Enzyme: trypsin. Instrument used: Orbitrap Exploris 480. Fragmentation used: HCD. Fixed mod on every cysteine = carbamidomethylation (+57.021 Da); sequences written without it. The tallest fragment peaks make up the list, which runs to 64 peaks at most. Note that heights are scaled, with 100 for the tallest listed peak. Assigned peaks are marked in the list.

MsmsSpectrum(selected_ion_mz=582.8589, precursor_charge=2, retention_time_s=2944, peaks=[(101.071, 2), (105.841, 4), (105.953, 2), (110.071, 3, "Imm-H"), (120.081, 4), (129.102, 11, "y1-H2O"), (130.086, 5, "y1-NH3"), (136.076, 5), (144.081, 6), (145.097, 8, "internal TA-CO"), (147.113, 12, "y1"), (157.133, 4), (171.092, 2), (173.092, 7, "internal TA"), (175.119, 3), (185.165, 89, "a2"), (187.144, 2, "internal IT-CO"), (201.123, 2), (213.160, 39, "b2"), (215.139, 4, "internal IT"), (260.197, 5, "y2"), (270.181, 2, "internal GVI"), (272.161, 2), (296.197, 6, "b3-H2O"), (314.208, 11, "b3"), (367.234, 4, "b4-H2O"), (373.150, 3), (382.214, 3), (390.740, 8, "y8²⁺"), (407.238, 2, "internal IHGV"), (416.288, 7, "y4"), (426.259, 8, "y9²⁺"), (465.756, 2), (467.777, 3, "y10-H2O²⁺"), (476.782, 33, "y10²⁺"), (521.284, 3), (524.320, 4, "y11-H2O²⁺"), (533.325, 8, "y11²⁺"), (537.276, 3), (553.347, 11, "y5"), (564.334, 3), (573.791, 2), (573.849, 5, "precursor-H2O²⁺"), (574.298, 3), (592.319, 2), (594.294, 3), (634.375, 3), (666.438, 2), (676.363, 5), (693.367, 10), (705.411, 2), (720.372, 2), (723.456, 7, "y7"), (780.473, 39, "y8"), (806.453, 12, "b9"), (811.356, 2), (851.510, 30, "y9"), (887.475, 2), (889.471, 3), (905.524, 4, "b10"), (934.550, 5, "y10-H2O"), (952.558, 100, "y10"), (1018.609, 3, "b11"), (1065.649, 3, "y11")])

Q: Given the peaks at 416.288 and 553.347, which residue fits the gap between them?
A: The separation is 137.059, consistent with histidine (H) at residue mass 137.059.

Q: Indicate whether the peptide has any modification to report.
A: No, none to report.

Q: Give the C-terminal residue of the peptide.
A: Lysine [K].

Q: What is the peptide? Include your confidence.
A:
#1 VITAGGIHGVIK, 0.99